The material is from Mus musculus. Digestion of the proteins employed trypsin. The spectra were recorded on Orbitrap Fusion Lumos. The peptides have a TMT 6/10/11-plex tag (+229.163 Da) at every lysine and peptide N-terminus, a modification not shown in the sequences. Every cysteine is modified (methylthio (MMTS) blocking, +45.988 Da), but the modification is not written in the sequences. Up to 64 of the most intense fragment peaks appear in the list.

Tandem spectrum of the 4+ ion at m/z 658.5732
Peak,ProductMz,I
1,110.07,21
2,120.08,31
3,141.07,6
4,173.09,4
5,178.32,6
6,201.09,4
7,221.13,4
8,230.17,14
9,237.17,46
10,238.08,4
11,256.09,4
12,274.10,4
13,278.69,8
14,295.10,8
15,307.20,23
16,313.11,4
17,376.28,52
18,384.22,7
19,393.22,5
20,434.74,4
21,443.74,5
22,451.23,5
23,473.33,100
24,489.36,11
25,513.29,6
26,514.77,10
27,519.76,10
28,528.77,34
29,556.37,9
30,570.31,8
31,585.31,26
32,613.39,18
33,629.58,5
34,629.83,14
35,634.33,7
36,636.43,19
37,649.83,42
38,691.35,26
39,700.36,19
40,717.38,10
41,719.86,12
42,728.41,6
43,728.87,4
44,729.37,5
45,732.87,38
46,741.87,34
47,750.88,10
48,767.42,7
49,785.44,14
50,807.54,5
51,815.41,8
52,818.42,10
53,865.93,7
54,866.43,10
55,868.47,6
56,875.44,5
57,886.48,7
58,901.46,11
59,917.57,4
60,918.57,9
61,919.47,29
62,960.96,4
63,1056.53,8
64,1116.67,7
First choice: GPEGFTTHLETTFTGDGT(+79.97)PK - 99%
Modifications: phosphorylation on T18
Theoretical neutral mass: 2630.2671 Da
Mass error: -1.3 ppm
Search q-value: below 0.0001
Observed mass: 2630.264 Da
Residues the ladder does not order: G1-E3, F13-D16, G17-T18
Assigned peaks:
110.07 immonium H
120.08 immonium F
230.17 cleaved tag
237.17 y(2)++
256.09 internal TGD-H2O
274.10 internal TGD
278.69 y(3)-H3PO4++
307.20 y(4)-H3PO4++
376.28 y(1)
393.22 y(6)-H3PO4++
443.74 y(7)-H3PO4++
473.33 y(2)
513.29 b(3)
519.76 b(8)-H2O++
528.77 b(8)++
556.37 y(3)-H3PO4
570.31 b(4)
585.31 b(9)++
613.39 y(4)-H3PO4
649.83 b(10)++
691.35 b(11)-H2O++
700.36 b(11)++
717.38 b(5)
728.41 y(5)-H3PO4
741.87 b(12)-H2O++
750.88 b(12)++
785.44 y(6)-H3PO4
815.41 b(13)-H2O++
818.42 b(6)
865.93 b(14)-H2O++
866.43 b(14)-H2O++ isotope
886.48 y(7)-H3PO4
901.46 b(7)-H2O
919.47 b(7)
960.96 b(16)++
1056.53 b(8)